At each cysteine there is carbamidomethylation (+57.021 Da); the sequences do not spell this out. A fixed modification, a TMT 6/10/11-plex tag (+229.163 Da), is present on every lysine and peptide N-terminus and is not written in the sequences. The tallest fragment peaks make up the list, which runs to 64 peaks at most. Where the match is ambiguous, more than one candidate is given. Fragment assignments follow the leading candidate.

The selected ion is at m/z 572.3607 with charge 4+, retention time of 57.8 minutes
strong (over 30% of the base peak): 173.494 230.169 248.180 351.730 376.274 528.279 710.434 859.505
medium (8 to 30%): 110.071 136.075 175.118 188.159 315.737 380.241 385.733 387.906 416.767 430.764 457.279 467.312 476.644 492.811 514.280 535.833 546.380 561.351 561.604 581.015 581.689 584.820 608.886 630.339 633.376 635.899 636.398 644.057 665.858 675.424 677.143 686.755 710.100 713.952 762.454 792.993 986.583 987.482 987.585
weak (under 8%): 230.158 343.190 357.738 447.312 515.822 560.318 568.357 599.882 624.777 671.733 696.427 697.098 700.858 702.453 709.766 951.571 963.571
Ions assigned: y1 at 376.274 | y3 at 546.380 | y4 at 675.424 | y5 at 762.454 | y6 at 859.505 | y7^2+ at 608.886 | y9^2+ at 713.952 | y11^2+ at 792.993 | b2 at 702.453 | b2^2+ at 351.730 | b3^2+ at 380.241 | b4^2+ at 430.764 | b6^2+ at 535.833 | b7^3+ at 476.644 | b10^3+ at 581.015 | y7-18^2+ at 599.882 | tag ion at 230.169
Candidate: KDGTPLKPSEGIK (prob. 0.99)
Backbone bonds with an ion: 9 of 12
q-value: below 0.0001
Measured neutral mass: 2285.414 Da
Order not shown by the fragments: K1-D2, P5-L6, G11-I12

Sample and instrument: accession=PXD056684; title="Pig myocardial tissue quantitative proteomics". This sample is of Sus scrofa domesticus origin. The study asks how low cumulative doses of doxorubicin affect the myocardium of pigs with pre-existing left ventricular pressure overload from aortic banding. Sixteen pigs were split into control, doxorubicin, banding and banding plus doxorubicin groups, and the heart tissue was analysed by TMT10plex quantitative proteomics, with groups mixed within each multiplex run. Sample conditions: strain: Large White; material: myocardial tissue. Proteolysis: trypsin. The instrument was Orbitrap Fusion, and the fragmentation method was HCD.